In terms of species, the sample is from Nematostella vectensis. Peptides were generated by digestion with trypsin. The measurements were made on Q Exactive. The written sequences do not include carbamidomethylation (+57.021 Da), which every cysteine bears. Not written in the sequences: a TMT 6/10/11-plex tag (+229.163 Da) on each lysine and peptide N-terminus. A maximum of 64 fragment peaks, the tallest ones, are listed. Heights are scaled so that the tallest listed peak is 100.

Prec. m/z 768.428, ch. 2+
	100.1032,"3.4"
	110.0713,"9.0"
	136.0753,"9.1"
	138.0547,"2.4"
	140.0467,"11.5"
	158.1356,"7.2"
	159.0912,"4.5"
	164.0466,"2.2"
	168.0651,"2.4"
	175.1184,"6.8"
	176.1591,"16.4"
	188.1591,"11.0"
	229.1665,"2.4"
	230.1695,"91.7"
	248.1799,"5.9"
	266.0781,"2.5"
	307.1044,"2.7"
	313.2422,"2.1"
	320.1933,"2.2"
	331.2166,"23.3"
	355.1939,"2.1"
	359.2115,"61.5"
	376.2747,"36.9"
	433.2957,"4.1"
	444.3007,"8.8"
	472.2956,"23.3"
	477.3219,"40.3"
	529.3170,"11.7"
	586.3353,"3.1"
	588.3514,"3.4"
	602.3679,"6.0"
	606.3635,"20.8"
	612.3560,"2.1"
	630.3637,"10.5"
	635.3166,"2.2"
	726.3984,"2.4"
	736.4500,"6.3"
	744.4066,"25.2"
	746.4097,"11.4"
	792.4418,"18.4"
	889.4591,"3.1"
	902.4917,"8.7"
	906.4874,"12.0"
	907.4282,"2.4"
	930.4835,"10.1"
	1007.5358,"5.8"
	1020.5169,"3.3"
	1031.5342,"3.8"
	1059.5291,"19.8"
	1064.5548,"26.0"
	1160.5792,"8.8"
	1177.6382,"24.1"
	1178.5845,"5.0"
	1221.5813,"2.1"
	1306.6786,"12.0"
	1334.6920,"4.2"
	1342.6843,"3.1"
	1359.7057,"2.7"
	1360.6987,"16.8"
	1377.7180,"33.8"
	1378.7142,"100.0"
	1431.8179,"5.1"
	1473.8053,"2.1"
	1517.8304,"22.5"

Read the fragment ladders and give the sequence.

The precursor's neutral mass is 1534.841 Da, given m/z 768.428 and charge 2+.

y series, reading in from the C-terminus, initial value water plus a proton (19.018):
y1 376.2747: +357.2569 = K(+229.16)
y2 477.3219: +101.0472 = T
y3 606.3635: +129.0416 = E
y4 792.4418: +186.0783 = W
y5 906.4874: +114.0456 = N
y6 1007.5358: +101.0484 = T
y7 1064.5548: +57.0190 = G
y8 1177.6382: +113.0834 = L/I
From the final y ion to the whole peptide (MH+): 358.21 = E with the terminal +229.16

b series read N-terminus first; origin at a proton (1.007):
b1 359.2115: +358.2042 = E with the terminal +229.16
b2 472.2956: +113.0841 = L/I
b3 529.3170: +57.0214 = G
b4 630.3637: +101.0467 = T
b5 744.4066: +114.0429 = N
b6 930.4835: +186.0769 = W
b7 1059.5291: +129.0456 = E
b8 1160.5792: +101.0501 = T
From: last b ion; to: whole peptide (MH+ - H2O); difference: 357.26 = K(+229.16)

Matched peptide: ELGTNWETK. Calculated mass: 1534.840 Da. These steps cannot tell L from I.

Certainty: 99%
Fragment ions:
| m/z | ion |
|---|---|
| 376.2747 | y1 |
| 477.3219 | y2 |
| 606.3635 | y3 |
| 792.4418 | y4 |
| 906.4874 | y5 |
| 1007.5358 | y6 |
| 1064.5548 | y7 |
| 1177.6382 | y8 |
| 359.2115 | b1 |
| 472.2956 | b2 |
| 529.3170 | b3 |
| 630.3637 | b4 |
| 744.4066 | b5 |
| 930.4835 | b6 |
| 1059.5291 | b7 |
| 1160.5792 | b8 |
| 588.3514 | y3-H2O |
| 889.4591 | y5-NH3 |
| 612.3560 | b4-H2O |
| 726.3984 | b5-H2O |
| 331.2166 | a1 |
| 444.3007 | a2 |
| 602.3679 | a4 |
| 902.4917 | a6 |
| 1031.5342 | a7 |
| 159.0912 | W immonium |
| 230.1695 | tag ion |